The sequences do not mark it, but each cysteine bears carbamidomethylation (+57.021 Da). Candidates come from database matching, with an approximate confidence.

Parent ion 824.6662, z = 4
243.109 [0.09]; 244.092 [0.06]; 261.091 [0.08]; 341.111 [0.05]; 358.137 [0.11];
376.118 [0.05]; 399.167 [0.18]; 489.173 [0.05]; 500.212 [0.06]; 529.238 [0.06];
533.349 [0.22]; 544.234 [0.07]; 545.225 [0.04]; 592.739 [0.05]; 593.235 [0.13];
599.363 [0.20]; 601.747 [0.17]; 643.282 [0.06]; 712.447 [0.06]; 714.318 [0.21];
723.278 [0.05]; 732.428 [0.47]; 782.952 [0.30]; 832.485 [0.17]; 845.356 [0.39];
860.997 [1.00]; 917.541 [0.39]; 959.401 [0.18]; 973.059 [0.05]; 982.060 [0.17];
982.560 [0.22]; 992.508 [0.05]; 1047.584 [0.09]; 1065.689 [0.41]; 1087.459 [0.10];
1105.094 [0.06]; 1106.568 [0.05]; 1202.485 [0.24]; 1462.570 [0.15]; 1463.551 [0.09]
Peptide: [Acetyl]-AGDSRNAMNQDMEIGVTPWDPKKIPKQAR
P(correct): 0.99
Modified residues: acetylation on the N-terminus | Molecular formula: C140H227N43O45S2 | Precursor mass error: +3.6 ppm | Backbone bonds with an ion: 16 of 28 | Protein: G protein-activated inward rectifier potassium channel 4 (KCNJ5, P48544) | Protein positions: 2-30 | Protein's organism: Homo sapiens | Observed mass: 3294.636 Da | Residues the ladder does not order: A1-R5, P18-D20, P21-K23, P25-R29
Assignments:
243.109 [0.09] internal NQ; 244.092 [0.06] internal QD; 261.091 [0.08] internal ME; 341.111 [0.05] ?; 358.137 [0.11] internal NQD;
376.118 [0.05] internal DME; 399.167 [0.18] internal PWD; 489.173 [0.05] internal MNQD; 500.212 [0.06] internal TPWD; 529.238 [0.06] b5;
533.349 [0.22] y9^2; 544.234 [0.07] b10^2; 545.225 [0.04] ?; 592.739 [0.05] b11-18^2; 593.235 [0.13] b11-17^2;
599.363 [0.20] y5; 601.747 [0.17] b11^2; 643.282 [0.06] b6; 712.447 [0.06] y6; 714.318 [0.21] b7;
723.278 [0.05] b13-17^2; 732.428 [0.47] y12^2; 782.952 [0.30] y13^2; 832.485 [0.17] y14^2; 845.356 [0.39] b8;
860.997 [1.00] y15^2; 917.541 [0.39] y16^2; 959.401 [0.18] b9; 973.059 [0.05] y17-18^2; 982.060 [0.17] y17^2;
982.560 [0.22] y17^2 M+1; 992.508 [0.05] ?; 1047.584 [0.09] y18^2; 1065.689 [0.41] y9; 1087.459 [0.10] b10;
1105.094 [0.06] y19^2; 1106.568 [0.05] ?; 1202.485 [0.24] b11; 1462.570 [0.15] b13; 1463.551 [0.09] ?

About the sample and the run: The sample derives from Homo sapiens. Digestion enzyme: trypsin. Note that fragmentation was by HCD.